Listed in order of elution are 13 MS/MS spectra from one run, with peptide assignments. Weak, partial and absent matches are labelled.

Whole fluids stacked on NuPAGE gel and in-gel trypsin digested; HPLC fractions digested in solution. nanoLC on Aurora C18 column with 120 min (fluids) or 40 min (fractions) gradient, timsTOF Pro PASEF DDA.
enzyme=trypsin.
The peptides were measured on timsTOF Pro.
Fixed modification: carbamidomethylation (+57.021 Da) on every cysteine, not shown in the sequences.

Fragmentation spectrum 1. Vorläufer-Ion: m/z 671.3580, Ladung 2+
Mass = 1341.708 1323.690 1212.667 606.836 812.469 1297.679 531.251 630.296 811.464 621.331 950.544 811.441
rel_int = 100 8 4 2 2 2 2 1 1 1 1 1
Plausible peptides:
* ESSARPPLETVR [low, 60%]
* anything else [low, 40%]
Matched peaks: 811.464 -> y7; 1212.667 -> y11; 606.836 -> y11²⁺; 531.251 -> b5; 950.544 -> y8-NH3; 1341.708 -> prec

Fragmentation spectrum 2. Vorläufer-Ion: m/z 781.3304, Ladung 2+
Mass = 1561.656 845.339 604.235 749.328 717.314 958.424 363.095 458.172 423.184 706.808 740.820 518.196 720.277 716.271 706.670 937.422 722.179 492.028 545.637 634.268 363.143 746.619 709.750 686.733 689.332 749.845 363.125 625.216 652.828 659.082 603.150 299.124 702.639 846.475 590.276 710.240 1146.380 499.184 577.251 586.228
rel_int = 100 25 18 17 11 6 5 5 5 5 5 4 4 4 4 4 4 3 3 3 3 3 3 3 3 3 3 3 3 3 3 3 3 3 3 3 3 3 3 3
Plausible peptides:
* CDSLQIPHM[+15.9949]ECR [fairly high, 90%]
Mods: oxidation on M9; Formula: C61H100N20O22S3; Monoisotopic mass: 1560.6483 Da; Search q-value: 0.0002
Matched peaks: 845.339 -> y6; 958.424 -> y7; 363.095 -> b3; 604.235 -> b5; 717.314 -> b6; 458.172 -> b4-H2O; 586.228 -> b5-H2O; 749.328 -> prec-CH4SO²⁺; 1561.656 -> prec

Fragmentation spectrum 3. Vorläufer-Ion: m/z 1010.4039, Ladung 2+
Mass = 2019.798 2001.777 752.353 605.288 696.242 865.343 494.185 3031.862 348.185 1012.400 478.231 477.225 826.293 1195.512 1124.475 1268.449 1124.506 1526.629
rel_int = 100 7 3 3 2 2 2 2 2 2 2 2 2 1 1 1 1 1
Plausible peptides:
* FGSSDSDEANEEFQESNK [fairly high, 90%]
Mods: none; Formula: C82H118N22O38; Monoisotopic mass: 2018.7977 Da; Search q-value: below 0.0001
Matched peaks: 348.185 -> y3; 477.225 -> y4; 605.288 -> y5; 752.353 -> y6; 1124.475 -> y9; 1195.512 -> y10; 1526.629 -> y13; 494.185 -> b5; 696.242 -> b7; 1268.449 -> b12; 2019.798 -> prec

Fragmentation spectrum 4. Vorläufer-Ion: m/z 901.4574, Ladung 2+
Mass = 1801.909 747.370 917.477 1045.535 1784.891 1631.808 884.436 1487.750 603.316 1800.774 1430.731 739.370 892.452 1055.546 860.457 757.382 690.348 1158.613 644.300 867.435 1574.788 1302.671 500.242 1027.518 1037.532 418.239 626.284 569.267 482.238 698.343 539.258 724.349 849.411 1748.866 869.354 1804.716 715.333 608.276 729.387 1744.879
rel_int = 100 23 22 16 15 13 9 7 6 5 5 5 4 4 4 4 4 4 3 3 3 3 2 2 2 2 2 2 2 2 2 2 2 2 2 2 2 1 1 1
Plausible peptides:
* GLGSGQGSIQGLGSGQGSVR [high, 99%]
Mods: none; Formula: C72H124N26O28; Monoisotopic mass: 1800.9078 Da; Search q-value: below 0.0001
Matched peaks: 418.239 -> y4; 603.316 -> y6; 690.348 -> y7; 747.370 -> y8; 860.457 -> y9; 917.477 -> y10; 1045.535 -> y11; 1158.613 -> y12; 1302.671 -> y14; 1430.731 -> y15; 1487.750 -> y16; 1574.788 -> y17; 1631.808 -> y18; 1744.879 -> y19; 500.242 -> b6; 644.300 -> b8; 757.382 -> b9; 1055.546 -> b12; 1027.518 -> y11-H2O; 482.238 -> b6-H2O; 539.258 -> b7-H2O; 626.284 -> b8-H2O; 739.370 -> b9-H2O; 867.435 -> b10-H2O; 1037.532 -> b12-H2O; 729.387 -> a9; 892.452 -> prec-H2O²⁺; 1801.909 -> prec

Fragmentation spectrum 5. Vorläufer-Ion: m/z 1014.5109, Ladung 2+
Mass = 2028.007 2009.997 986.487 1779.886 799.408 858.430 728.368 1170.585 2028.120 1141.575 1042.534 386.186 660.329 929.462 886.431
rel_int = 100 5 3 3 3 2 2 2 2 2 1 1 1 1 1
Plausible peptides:
* TFHLASAASGVGAPTSGPGSAGK [fairly high, 90%]
Mods: none; Formula: C87H138N26O30; Monoisotopic mass: 2027.0072 Da; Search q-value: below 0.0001
Matched peaks: 660.329 -> y8; 858.430 -> y10; 929.462 -> y11; 986.487 -> y12; 1779.886 -> y21; 386.186 -> b3; 728.368 -> b7; 799.408 -> b8; 886.431 -> b9; 1042.534 -> b11; 1170.585 -> b13; 2028.007 -> prec

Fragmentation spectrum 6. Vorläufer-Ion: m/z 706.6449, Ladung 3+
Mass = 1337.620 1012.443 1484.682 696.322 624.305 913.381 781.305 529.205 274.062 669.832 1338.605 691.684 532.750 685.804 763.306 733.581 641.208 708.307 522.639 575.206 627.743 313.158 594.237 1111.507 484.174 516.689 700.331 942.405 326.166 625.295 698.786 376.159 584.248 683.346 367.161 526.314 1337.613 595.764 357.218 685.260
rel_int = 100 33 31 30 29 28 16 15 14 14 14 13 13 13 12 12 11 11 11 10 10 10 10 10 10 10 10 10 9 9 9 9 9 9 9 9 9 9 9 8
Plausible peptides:
* ECSVASFPEVVCEPGHEGK [fairly high, 90%]
Mods: only the fixed ones; Formula: C89H136N24O32S2; Monoisotopic mass: 2116.9194 Da; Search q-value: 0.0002
Matched peaks: 624.305 -> y6; 913.381 -> y8; 1012.443 -> y9; 1111.507 -> y10; 1337.613 -> y12; 1484.682 -> y13; 781.305 -> b7; 529.205 -> b5-H2O; 763.306 -> b7-H2O; 326.166 -> int(PEV); 1338.605 -> y12 M+1

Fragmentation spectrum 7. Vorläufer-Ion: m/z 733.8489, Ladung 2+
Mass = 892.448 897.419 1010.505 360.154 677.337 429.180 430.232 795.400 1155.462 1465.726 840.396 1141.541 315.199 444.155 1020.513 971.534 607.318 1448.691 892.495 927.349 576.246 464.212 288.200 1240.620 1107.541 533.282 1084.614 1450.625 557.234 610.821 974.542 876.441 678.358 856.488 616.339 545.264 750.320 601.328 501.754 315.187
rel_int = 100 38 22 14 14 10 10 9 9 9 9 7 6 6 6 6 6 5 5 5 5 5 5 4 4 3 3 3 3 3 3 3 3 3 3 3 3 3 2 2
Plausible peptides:
* MDLSQPSTFGDLR [high, 99%]
Mods: none; Formula: C62H99N17O22S; Monoisotopic mass: 1465.6871 Da; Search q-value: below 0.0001
Matched peaks: 288.200 -> y2; 607.318 -> y5; 795.400 -> y7; 892.448 -> y8; 1020.513 -> y9; 1107.541 -> y10; 610.821 -> y11²⁺; 360.154 -> b3; 501.754 -> y9-H2O²⁺; 545.264 -> y10-H2O²⁺; 429.180 -> b4-H2O; 557.234 -> b5-H2O

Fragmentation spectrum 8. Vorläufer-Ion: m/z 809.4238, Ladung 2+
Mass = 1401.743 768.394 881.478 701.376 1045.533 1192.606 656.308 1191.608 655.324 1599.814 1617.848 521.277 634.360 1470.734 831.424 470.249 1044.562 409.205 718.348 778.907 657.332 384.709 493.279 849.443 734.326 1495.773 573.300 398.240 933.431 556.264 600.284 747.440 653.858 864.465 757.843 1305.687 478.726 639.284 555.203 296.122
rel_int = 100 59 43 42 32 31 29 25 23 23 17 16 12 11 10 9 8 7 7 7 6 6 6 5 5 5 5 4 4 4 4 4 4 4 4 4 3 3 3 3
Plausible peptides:
* NTPLFYIIGQHSAR isolated at M+1 [fairly high, 90%]
Mods: none; Formula: C74H113N21O20; Monoisotopic mass: 1615.8471 Da
Matched peaks: 470.249 -> y4; 655.324 -> y6; 768.394 -> y7; 384.709 -> y7²⁺; 881.478 -> y8; 1044.562 -> y9; 1191.608 -> y10; 1401.743 -> y12; 701.376 -> y12²⁺; 573.300 -> b5; 849.443 -> b7; 864.465 -> y8-NH3; 296.122 -> b3-NH3; 409.205 -> b4-NH3; 556.264 -> b5-NH3; 718.348 -> b6-H2O; 831.424 -> b7-H2O; 634.360 -> int(PLFYI); 747.440 -> int(PLFYII); 1192.606 -> y10 M+1

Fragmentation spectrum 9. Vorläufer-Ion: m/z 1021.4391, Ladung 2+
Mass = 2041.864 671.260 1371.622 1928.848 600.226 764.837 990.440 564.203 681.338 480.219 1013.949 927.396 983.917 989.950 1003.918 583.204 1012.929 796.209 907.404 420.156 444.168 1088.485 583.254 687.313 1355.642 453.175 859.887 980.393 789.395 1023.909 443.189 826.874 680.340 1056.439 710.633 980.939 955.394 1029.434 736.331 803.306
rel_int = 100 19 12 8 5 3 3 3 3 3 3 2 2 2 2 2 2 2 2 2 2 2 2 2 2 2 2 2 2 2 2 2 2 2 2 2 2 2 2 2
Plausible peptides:
* NPDGSEAPWCFTSLSAM[+15.9949]R [fairly high, 90%]
Mods: oxidation on M17; Formula: C86H128N24O30S2; Monoisotopic mass: 2040.8670 Da; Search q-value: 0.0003
Matched peaks: 480.219 -> y4; 680.340 -> y6; 1088.485 -> y9; 1371.622 -> y11; 600.226 -> b6; 671.260 -> b7; 453.175 -> b5-H2O; 583.204 -> b6-NH3; 1012.929 -> prec-NH3²⁺; 2041.864 -> prec; 444.168 -> int(PWC)

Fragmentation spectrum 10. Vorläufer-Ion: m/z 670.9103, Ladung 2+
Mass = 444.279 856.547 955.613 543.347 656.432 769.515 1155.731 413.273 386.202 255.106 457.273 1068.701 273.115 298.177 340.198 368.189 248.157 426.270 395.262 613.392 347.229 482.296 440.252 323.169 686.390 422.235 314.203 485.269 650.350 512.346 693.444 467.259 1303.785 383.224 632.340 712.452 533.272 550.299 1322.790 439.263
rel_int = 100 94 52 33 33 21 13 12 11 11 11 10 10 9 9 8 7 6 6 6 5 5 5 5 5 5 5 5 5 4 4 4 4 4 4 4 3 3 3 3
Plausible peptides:
* GQSLVSLLVPVTK [high, 99%]
Mods: none; Formula: C61H109N15O18; Monoisotopic mass: 1339.8075 Da; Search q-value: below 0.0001
Matched peaks: 248.157 -> y2; 347.229 -> y3; 444.279 -> y4; 543.347 -> y5; 656.432 -> y6; 769.515 -> y7; 856.547 -> y8; 955.613 -> y9; 1068.701 -> y10; 1155.731 -> y11; 273.115 -> b3; 386.202 -> b4; 485.269 -> b5; 426.270 -> y4-H2O; 255.106 -> b3-H2O; 368.189 -> b4-H2O; 467.259 -> b5-H2O; 457.273 -> a5; 298.177 -> int(PVT); 314.203 -> int(SLL); 413.273 -> int(LVSL)

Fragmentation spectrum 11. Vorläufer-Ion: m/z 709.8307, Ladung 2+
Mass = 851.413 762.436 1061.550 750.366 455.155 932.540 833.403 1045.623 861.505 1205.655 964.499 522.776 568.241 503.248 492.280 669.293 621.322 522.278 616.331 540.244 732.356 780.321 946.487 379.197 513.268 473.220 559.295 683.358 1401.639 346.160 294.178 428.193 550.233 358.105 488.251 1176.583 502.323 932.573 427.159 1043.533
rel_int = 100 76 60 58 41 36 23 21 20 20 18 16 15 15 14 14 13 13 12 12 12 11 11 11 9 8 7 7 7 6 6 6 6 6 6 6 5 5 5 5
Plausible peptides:
* [-17.0265]-QMDPLTEELMTK [high, 99%]
Mods: cyclisation to pyroglutamate on the N-terminus; Formula: C60H99N13O22S2; Monoisotopic mass: 1417.6469 Da; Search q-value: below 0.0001
Matched peaks: 379.197 -> y3; 492.280 -> y4; 621.322 -> y5; 750.366 -> y6; 851.413 -> y7; 964.499 -> y8; 1061.550 -> y9; 1176.583 -> y10; 358.105 -> b3; 455.155 -> b4; 568.241 -> b5; 669.293 -> b6; 732.356 -> y6-H2O; 833.403 -> y7-H2O; 946.487 -> y8-H2O; 1043.533 -> y9-H2O; 522.278 -> y9-H2O²⁺; 550.233 -> b5-H2O; 780.321 -> b7-H2O; 427.159 -> a4; 540.244 -> a5; 473.220 -> int(LTEE); 683.358 -> int(PLTEEL); 522.776 -> y9-H2O²⁺ M+1
Likely also present: TLCLAVPYIEIK/2 at m/z 710.40, with 488.251 -> b4; 502.323 -> y4; 762.436 -> y6; 861.505 -> y7; 932.540 -> y8; 1045.623 -> y9; 1205.655 -> y10

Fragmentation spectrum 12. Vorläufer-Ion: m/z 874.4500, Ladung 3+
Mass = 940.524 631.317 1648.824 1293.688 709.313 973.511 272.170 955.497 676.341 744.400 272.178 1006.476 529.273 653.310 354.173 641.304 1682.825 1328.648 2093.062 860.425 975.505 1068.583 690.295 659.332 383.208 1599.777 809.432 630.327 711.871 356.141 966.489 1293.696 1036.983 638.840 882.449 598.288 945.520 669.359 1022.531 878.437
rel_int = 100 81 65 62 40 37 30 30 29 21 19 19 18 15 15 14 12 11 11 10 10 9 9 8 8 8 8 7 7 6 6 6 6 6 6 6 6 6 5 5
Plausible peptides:
* LTWQFPSLPEEPQQPVIPFDPR [high, 99%]
Mods: none; Formula: C124H181N29O34; Monoisotopic mass: 2620.3326 Da; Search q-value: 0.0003
Matched peaks: 272.170 -> y2; 631.317 -> y5; 744.400 -> y6; 940.524 -> y8; 1068.583 -> y9; 1293.696 -> y11; 711.871 -> y12²⁺; 1648.824 -> y14; 2093.062 -> y18; 529.273 -> b4; 676.341 -> b5; 860.425 -> b7; 973.511 -> b8; 1328.648 -> b11; 638.840 -> y11-NH3²⁺; 383.208 -> b3-H2O; 955.497 -> b8-H2O; 945.520 -> a8; 354.173 -> int(PQQ); 356.141 -> int(PEE); 653.310 -> int(PSLPEE); 669.359 -> int(PVIPFD); 709.313 -> int(PEEPQQ)

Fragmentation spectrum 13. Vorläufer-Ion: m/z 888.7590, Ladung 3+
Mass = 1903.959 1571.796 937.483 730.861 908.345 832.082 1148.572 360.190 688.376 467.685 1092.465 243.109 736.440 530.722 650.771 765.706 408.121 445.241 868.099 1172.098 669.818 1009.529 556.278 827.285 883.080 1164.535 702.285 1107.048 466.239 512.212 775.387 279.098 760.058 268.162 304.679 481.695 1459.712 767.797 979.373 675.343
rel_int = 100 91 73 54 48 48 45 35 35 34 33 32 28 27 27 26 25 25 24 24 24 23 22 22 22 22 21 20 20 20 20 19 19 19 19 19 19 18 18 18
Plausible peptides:
* GNAEM[+15.9949]ELM[+15.9949]ALLPVYYVYHYLDK [fairly high, 90%]
Mods: oxidation on M5 and oxidation on M8; Formula: C123H182N26O36S2; Monoisotopic mass: 2663.2651 Da; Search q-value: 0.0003
Matched peaks: 675.343 -> y5; 937.483 -> y7; 1459.712 -> y11; 1903.959 -> y15; 243.109 -> b3; 908.345 -> b8; 979.373 -> b9; 1092.465 -> b10; 883.080 -> prec-NH3³⁺; 360.190 -> int(PVY)